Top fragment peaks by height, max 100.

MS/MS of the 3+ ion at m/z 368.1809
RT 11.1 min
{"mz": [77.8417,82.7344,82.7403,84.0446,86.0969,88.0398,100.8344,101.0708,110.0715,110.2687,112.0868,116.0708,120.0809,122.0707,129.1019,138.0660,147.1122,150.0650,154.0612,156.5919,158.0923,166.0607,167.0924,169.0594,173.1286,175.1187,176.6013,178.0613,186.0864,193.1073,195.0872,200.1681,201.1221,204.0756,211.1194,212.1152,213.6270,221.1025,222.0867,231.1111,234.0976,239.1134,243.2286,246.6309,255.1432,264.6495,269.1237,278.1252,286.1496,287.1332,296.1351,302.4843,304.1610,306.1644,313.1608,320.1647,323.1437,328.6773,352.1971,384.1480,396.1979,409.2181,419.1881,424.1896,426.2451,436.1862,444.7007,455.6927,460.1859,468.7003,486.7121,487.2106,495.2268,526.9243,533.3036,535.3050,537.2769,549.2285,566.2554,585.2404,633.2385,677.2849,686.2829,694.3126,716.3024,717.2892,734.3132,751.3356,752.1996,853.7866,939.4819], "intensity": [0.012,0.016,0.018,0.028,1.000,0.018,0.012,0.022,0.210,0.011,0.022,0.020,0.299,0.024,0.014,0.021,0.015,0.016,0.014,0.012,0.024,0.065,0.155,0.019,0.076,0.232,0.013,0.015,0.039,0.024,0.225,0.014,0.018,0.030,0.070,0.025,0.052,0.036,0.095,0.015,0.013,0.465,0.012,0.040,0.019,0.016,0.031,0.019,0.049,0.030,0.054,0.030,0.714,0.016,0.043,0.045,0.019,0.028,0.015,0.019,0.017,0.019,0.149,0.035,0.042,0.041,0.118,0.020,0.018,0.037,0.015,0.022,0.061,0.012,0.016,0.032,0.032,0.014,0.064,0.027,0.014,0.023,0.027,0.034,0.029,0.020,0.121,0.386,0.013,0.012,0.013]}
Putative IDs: {"ITHGQFDER": "very high"}
Modifications: none; Molecular formula: C47H71N15O16; Calculated monoisotopic mass: 1101.5203 Da; Precursor mass error: +0.5 ppm; Intensity explained: 79%; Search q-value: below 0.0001; Order taken from the database: none
Peak labels: 84.0446 imm. E-H2O, 86.0969 imm. L/I, 88.0398 imm. D, 101.0708 imm. Q, 110.0715 imm. H, 112.0868 imm. R-NH3, 120.0809 imm. F, 158.0923 y1-NH3, 167.0924 int. HG-CO, 175.1187 y1, 176.6013 b3(2+), 186.0864 int. GQ, 195.0872 int. HG, 211.1194 int. TH-CO, 221.1025 int. TH-H2O, 239.1134 int. TH, 278.1252 int. THG-H2O, 286.1496 y2-H2O, 287.1332 y2-NH3, 296.1351 int. THG, 304.1610 y2, 323.1437 int. HGQ, 352.1971 b3, 409.2181 b4, 419.1881 y3, 424.1896 int. THGQ, 436.1862 y7-NH3(2+), 444.7007 y7(2+), 486.7121 y8-NH3(2+), 495.2268 y8(2+), 537.2769 b5, 549.2285 y4-NH3, 566.2554 y4, 677.2849 y5-NH3, 694.3126 y5, 734.3132 y6-NH3, 751.3356 y6

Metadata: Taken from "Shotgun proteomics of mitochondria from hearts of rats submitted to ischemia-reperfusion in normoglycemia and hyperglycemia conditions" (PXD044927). The sample under study is from Rattus norvegicus. Protein cleavage by trypsin. The instrument used was Q Exactive HF.